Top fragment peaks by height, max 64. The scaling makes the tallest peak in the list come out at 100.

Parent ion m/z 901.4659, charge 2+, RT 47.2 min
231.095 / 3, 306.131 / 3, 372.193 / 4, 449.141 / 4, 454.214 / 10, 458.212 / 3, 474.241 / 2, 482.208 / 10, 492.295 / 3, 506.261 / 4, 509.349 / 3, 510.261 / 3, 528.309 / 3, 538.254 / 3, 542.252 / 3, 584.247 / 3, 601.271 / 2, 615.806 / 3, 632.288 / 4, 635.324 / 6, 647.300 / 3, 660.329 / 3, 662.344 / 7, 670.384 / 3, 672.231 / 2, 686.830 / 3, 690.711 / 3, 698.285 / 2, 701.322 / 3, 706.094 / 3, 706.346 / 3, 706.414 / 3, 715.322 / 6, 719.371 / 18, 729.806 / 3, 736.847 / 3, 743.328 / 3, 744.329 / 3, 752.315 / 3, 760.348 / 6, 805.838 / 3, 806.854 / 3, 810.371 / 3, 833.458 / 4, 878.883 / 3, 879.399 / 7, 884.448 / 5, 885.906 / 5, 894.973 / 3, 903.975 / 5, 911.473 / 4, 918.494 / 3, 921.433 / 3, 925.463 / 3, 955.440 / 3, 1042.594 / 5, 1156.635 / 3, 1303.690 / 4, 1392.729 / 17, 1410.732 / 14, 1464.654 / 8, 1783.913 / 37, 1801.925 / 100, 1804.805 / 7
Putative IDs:
1. QPLC[Carbamidomethyl]FNPLLGGVTTER - 0.90
Modified residues: carbamidomethylation on C4
Chemical formula: C79H128N22O24S
Precursor mass error: -1.1 ppm
Taxon: Caulobacter vibrioides
Fragment assignments: 1801.925: precursor | 719.371: y7 | 482.208: b4-NH3 | 662.344: y6 | 760.348: b6 | 1042.594: y10 | 506.261: y4 | 1156.635: y11 | 743.328: b6-NH3

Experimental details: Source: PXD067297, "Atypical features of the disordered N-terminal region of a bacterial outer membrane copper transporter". Taxonomy: Caulobacter vibrioides NA1000. Conditions of this sample: strain: NA1000; medium: PYE. Protein digestion was performed with trypsin. Mass spectrometer: timsTOF Pro.